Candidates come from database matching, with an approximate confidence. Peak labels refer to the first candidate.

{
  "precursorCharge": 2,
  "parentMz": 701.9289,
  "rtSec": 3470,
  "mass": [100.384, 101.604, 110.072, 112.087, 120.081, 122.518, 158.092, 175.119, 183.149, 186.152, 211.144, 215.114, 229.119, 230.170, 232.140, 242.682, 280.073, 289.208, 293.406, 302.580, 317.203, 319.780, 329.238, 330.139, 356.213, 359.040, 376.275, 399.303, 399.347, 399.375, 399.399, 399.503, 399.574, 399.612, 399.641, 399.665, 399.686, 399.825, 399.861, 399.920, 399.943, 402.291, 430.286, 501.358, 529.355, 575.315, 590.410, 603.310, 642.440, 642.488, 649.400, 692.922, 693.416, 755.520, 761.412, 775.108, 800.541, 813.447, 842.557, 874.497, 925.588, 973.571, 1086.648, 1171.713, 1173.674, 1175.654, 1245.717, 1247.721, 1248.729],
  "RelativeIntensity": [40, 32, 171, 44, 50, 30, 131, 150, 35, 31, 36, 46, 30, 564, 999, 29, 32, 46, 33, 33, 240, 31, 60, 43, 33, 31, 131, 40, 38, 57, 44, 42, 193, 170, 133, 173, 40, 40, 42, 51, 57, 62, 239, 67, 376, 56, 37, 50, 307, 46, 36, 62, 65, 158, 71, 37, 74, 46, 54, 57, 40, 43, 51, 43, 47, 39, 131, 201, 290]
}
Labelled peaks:
y1 175.119
y2 232.140
y7 761.412
y8 874.497
y9 973.571
y10 1086.648
b1 317.203
b2 430.286
b3 529.355
b4 642.440
b5 755.520
b6 842.557
b9 1171.713
y1-17 158.092
y2-17 215.114
y3-17 330.139
b7-18 925.588
a1 289.208
a2 402.291
a3 501.358
precursor-18^2 692.922
precursor-17^2 693.416
internal-LD 229.119
imm. R-17 112.087
whole tag 230.170
Possible sequences:
* (+229.16)-SLVIISTLDGR (99%)
Calculated mass: 1401.8394 Da | Intensity explained: 57% | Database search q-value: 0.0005 | Protein: Eukaryotic translation initiation factor 2-alpha kinase 3 (Eif2ak3, Q9Z1Z1) | Organism: Rattus norvegicus | Precursor neutral mass: 1401.843 Da | Order not fixed by the main ion series: T7-D9

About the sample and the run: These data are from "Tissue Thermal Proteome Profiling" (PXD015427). In terms of species, the sample is from Rattus norvegicus. The digestion used trypsin. Data were collected with HCD fragmentation on Q Exactive.